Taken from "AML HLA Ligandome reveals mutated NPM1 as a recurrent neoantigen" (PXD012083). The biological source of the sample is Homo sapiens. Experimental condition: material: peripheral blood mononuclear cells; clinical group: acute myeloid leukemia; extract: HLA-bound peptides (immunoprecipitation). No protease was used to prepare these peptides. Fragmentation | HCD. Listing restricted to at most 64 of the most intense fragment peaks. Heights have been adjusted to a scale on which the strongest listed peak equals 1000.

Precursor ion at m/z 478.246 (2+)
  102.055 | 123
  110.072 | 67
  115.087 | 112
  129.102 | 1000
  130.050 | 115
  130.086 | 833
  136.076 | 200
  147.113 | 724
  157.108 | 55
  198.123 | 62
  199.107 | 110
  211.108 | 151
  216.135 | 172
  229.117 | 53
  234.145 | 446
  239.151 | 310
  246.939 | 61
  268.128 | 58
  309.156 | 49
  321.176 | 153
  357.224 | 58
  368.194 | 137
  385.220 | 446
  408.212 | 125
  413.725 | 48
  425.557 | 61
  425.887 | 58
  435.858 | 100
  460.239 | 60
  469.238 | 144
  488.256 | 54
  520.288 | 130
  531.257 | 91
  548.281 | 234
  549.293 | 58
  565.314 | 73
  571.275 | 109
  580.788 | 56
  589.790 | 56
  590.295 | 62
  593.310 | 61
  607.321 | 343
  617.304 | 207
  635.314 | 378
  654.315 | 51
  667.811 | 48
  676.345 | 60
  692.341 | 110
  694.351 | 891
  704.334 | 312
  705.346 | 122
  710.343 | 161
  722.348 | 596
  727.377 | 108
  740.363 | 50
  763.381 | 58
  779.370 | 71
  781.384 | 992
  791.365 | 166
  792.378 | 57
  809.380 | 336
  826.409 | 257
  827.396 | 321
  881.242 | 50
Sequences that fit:
* (ac)-SVRYSSSK, probability 99%
Intensity explained: 78% | Bonds covered: 7 of 7 | Protein match: Keratin, type I cytoskeletal 10 (KRT10, P13645) | Location: 2-9 | Species: Homo sapiens | Order not fixed by the main ion series: none
Fragment annotation:
102.055	a1
129.102	y1-H2O
130.050	b1
130.086	y1-NH3
136.076	imm Y
147.113	y1
211.108	b2-H2O
216.135	y2-H2O
229.117	b2
234.145	y2
309.156	b5-H2O++
321.176	y3
357.224	a3
368.194	b3-NH3
385.220	b3
408.212	y4
413.725	y7++
469.238	parent-H2O++
520.288	a4
531.257	b4-NH3
548.281	b4
571.275	y5
607.321	a5
617.304	b5-H2O
635.314	b5
694.351	a6
704.334	b6-H2O
710.343	y6-NH3
722.348	b6
727.377	y6
781.384	a7
791.365	b7-H2O
809.380	b7